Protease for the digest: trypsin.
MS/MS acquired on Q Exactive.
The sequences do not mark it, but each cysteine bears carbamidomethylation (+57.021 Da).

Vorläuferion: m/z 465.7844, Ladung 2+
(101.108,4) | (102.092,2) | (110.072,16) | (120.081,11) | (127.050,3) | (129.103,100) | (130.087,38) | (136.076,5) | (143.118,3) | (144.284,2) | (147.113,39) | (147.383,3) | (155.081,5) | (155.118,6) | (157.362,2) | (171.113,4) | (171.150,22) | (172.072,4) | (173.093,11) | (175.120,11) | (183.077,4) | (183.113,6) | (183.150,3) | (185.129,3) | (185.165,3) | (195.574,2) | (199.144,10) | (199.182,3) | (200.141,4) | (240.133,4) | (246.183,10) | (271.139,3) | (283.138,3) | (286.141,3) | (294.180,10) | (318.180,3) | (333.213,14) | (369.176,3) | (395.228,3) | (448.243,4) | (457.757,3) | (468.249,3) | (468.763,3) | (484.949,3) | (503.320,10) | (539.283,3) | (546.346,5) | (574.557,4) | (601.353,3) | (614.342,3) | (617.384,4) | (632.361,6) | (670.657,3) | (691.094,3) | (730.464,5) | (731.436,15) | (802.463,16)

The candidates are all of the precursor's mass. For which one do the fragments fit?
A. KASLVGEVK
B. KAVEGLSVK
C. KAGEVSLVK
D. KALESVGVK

Answer: B
Matches (b and y ions) = 5 for A, 8 for B, 5 for C and 5 for D.

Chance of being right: 99%
Assigned peaks:
101.108 a1
129.103 y1-H2O
130.087 y1-NH3
147.113 y1
183.113 b2-NH3
200.141 b2
246.183 y2
286.141 int. VEG
333.213 y3
468.249 b5-NH3
503.320 y5
614.342 y6-H2O
632.361 y6
731.436 y7
802.463 y8